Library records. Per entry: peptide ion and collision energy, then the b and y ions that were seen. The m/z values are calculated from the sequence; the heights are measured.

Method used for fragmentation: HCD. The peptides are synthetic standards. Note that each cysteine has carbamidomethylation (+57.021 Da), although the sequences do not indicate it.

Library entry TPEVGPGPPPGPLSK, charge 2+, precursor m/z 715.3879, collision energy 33
mass:147.113, relInt:416, id:y1+
mass:199.108, relInt:463, id:b2+
mass:234.145, relInt:167, id:y2+
mass:328.150, relInt:790, id:b3+
mass:396.734, relInt:112, id:y8++
mass:427.219, relInt:245, id:b4+
mass:444.282, relInt:138, id:y4+
mass:473.771, relInt:119, id:y10++
mass:484.240, relInt:191, id:b5+
mass:581.293, relInt:248, id:b6+
mass:598.356, relInt:195, id:y6+
mass:638.314, relInt:65, id:b7+
mass:664.864, relInt:142, id:y14++
mass:695.409, relInt:344, id:y7+
mass:792.461, relInt:540, id:y8+
mass:849.483, relInt:192, id:y9+
mass:946.536, relInt:652, id:y10+
mass:1003.557, relInt:999, id:y11+
mass:1102.625, relInt:270, id:y12+
mass:1231.668, relInt:114, id:y13+

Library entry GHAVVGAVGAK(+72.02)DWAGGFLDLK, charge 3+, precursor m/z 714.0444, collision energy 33
mass:147.113, relInt:716, id:y1+
mass:195.088, relInt:118, id:b2+
mass:260.197, relInt:294, id:y2+
mass:266.125, relInt:158, id:b3+
mass:365.193, relInt:188, id:b4+
mass:375.224, relInt:83, id:y3+
mass:464.262, relInt:105, id:b5+
mass:488.308, relInt:69, id:y4+
mass:521.283, relInt:90, id:b6+
mass:567.799, relInt:52, id:b12++
mass:592.320, relInt:340, id:b7+
mass:635.376, relInt:60, id:y5+
mass:660.838, relInt:501, id:b13++
mass:661.343, relInt:50, id:y11++
mass:691.389, relInt:200, id:b8+
mass:692.398, relInt:999, id:y6+
mass:696.357, relInt:69, id:b14++
mass:748.410, relInt:108, id:b9+
mass:749.419, relInt:488, id:y7+
mass:819.447, relInt:169, id:b10+
mass:820.456, relInt:490, id:y8+
mass:1006.536, relInt:185, id:y9+
mass:1121.563, relInt:215, id:y10+
mass:1134.590, relInt:183, id:b12+
mass:1321.679, relInt:57, id:y11+

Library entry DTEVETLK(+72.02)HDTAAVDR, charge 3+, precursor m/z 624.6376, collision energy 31
mass:175.119, relInt:999, id:y1+
mass:195.111, relInt:43, id:y3++
mass:217.082, relInt:738, id:b2+
mass:230.629, relInt:19, id:y4++
mass:266.148, relInt:803, id:y5++
mass:346.124, relInt:251, id:b3+
mass:389.214, relInt:420, id:y3+
mass:442.715, relInt:136, id:y8++
mass:445.193, relInt:105, id:b4+
mass:460.251, relInt:284, id:y4+
mass:494.745, relInt:24, id:b8++
mass:531.289, relInt:180, id:y5+
mass:542.773, relInt:237, id:y9++
mass:574.235, relInt:39, id:b5+
mass:632.336, relInt:333, id:y6+
mass:649.839, relInt:233, id:y11++
mass:671.312, relInt:28, id:b11++
mass:714.360, relInt:334, id:y12++
mass:747.363, relInt:215, id:y7+
mass:763.894, relInt:318, id:y13++
mass:828.415, relInt:500, id:y14++
mass:884.422, relInt:719, id:y8+
mass:1084.538, relInt:173, id:y9+
mass:1125.542, relInt:11, id:b9+
mass:1197.622, relInt:74, id:y10+
mass:1298.670, relInt:44, id:y11+

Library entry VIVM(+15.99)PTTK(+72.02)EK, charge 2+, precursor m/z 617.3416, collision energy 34
mass:147.113, relInt:182, id:y1+
mass:213.160, relInt:376, id:b2+
mass:312.228, relInt:148, id:b3+
mass:388.213, relInt:43, id:y6++
mass:459.264, relInt:55, id:b4+
mass:461.731, relInt:58, id:y7++
mass:476.271, relInt:92, id:y3+
mass:577.319, relInt:56, id:y4+
mass:678.367, relInt:82, id:y5+
mass:775.420, relInt:999, id:y6+
mass:922.455, relInt:167, id:y7+
mass:958.528, relInt:58, id:b8+
mass:1021.523, relInt:198, id:y8+

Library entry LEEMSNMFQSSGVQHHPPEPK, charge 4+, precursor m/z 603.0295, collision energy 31
mass:147.113, relInt:496, id:y1+
mass:243.134, relInt:578, id:b2+
mass:244.166, relInt:865, id:y2+
mass:284.160, relInt:7, id:y5++
mass:352.690, relInt:23, id:y6++
mass:372.177, relInt:232, id:b3+
mass:433.886, relInt:43, id:y12+++
mass:470.261, relInt:84, id:y4+
mass:503.217, relInt:207, id:b4+
mass:525.595, relInt:29, id:y14+++
mass:563.294, relInt:148, id:y10++
mass:567.314, relInt:999, id:y5+
mass:590.249, relInt:42, id:b5+
mass:606.810, relInt:269, id:y11++
mass:650.326, relInt:543, id:y12++
mass:704.292, relInt:217, id:b6+
mass:704.373, relInt:140, id:y6+
mass:714.355, relInt:207, id:y13++
mass:787.889, relInt:186, id:y14++
mass:835.332, relInt:242, id:b7+
mass:841.432, relInt:113, id:y7+
mass:853.369, relInt:16, id:b15++
mass:853.409, relInt:86, id:y15++
mass:910.431, relInt:93, id:y16++
mass:953.947, relInt:22, id:y17++
mass:982.401, relInt:28, id:b8+
mass:1019.467, relInt:22, id:y18++
mass:1212.612, relInt:23, id:y11+
mass:1299.644, relInt:7, id:y12+
mass:1427.703, relInt:17, id:y13+

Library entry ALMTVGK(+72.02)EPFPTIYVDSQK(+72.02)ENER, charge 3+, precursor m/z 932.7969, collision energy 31
mass:175.119, relInt:310, id:y1+
mass:185.128, relInt:418, id:b2+
mass:304.162, relInt:145, id:y2+
mass:316.169, relInt:104, id:b3+
mass:417.217, relInt:149, id:b4+
mass:418.204, relInt:478, id:y3+
mass:481.731, relInt:66, id:y7++
mass:500.263, relInt:92, id:b9++
mass:516.285, relInt:80, id:b5+
mass:539.244, relInt:35, id:y8++
mass:547.247, relInt:248, id:y4+
mass:622.323, relInt:8, id:b11++
mass:729.389, relInt:17, id:b13++
mass:747.363, relInt:405, id:y5+
mass:773.423, relInt:139, id:b7+
mass:825.902, relInt:138, id:y13++
mass:860.455, relInt:23, id:b15++
mass:875.422, relInt:352, id:y6+
mass:902.465, relInt:212, id:b8+
mass:962.454, relInt:595, id:y7+
mass:999.518, relInt:7, id:b9+
mass:1077.481, relInt:999, id:y8+
mass:1112.542, relInt:9, id:y17++
mass:1146.586, relInt:90, id:b10+
mass:1176.549, relInt:544, id:y9+
mass:1339.612, relInt:483, id:y10+
mass:1452.697, relInt:49, id:y11+
mass:1457.771, relInt:36, id:b13+
mass:1553.744, relInt:30, id:y12+
mass:1620.834, relInt:15, id:b14+
mass:1650.797, relInt:178, id:y13+
mass:1894.918, relInt:35, id:y15+

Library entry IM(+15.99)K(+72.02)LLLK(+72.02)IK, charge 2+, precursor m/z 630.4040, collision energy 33
mass:147.113, relInt:262, id:y1+
mass:260.197, relInt:242, id:y2+
mass:261.127, relInt:329, id:b2+
mass:460.313, relInt:418, id:y3+
mass:461.243, relInt:491, id:b3+
mass:500.344, relInt:52, id:y7++
mass:573.397, relInt:361, id:y4+
mass:573.862, relInt:266, id:y8++
mass:574.327, relInt:133, id:b4+
mass:686.481, relInt:573, id:y5+
mass:687.411, relInt:110, id:b5+
mass:799.565, relInt:702, id:y6+
mass:800.495, relInt:39, id:b6+
mass:999.681, relInt:999, id:y7+
mass:1146.717, relInt:129, id:y8+

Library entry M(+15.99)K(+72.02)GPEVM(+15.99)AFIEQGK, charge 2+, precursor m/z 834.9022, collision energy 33
mass:147.113, relInt:256, id:y1+
mass:204.134, relInt:398, id:y2+
mass:332.193, relInt:366, id:y3+
mass:348.159, relInt:999, id:b2+
mass:405.180, relInt:523, id:b3+
mass:439.193, relInt:78, id:b7++
mass:461.235, relInt:530, id:y4+
mass:474.712, relInt:50, id:b8++
mass:502.233, relInt:31, id:b4+
mass:548.246, relInt:47, id:b9++
mass:574.320, relInt:361, id:y5+
mass:631.276, relInt:67, id:b5+
mass:632.816, relInt:64, id:y11++
mass:661.326, relInt:44, id:y12++
mass:721.388, relInt:345, id:y6+
mass:730.344, relInt:131, id:b6+
mass:792.425, relInt:389, id:y7+
mass:877.379, relInt:65, id:b7+
mass:939.460, relInt:312, id:y8+
mass:948.417, relInt:81, id:b8+
mass:1038.529, relInt:158, id:y9+
mass:1095.485, relInt:56, id:b9+
mass:1264.624, relInt:351, id:y11+
mass:1321.646, relInt:543, id:y12+

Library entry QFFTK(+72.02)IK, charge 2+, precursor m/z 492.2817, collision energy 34
mass:147.113, relInt:484, id:y1+
mass:260.197, relInt:407, id:y2+
mass:276.134, relInt:58, id:b2+
mass:281.184, relInt:14, id:y4++
mass:354.718, relInt:56, id:y5++
mass:423.203, relInt:26, id:b3+
mass:460.313, relInt:588, id:y3+
mass:561.361, relInt:999, id:y4+
mass:708.429, relInt:867, id:y5+
mass:855.497, relInt:153, id:y6+

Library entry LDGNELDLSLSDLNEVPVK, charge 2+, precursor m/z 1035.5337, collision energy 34
mass:147.113, relInt:394, id:y1+
mass:229.118, relInt:527, id:b2+
mass:246.181, relInt:122, id:y2+
mass:286.140, relInt:326, id:b3+
mass:343.234, relInt:999, id:y3+
mass:442.302, relInt:304, id:y4+
mass:529.225, relInt:296, id:b5+
mass:1000.531, relInt:299, id:y9+
mass:1200.647, relInt:222, id:y11+
mass:1428.758, relInt:248, id:y13+

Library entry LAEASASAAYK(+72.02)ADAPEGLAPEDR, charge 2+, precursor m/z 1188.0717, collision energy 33
mass:175.119, relInt:292, id:y1+
mass:185.128, relInt:111, id:b2+
mass:290.146, relInt:214, id:y2+
mass:516.241, relInt:575, id:y4+
mass:587.278, relInt:518, id:y5+
mass:757.384, relInt:336, id:y7+
mass:983.479, relInt:999, id:y9+
mass:1054.516, relInt:879, id:y10+
mass:1169.543, relInt:496, id:y11+
mass:1240.580, relInt:551, id:y12+
mass:1440.697, relInt:672, id:y13+
mass:1603.760, relInt:439, id:y14+
mass:1674.797, relInt:327, id:y15+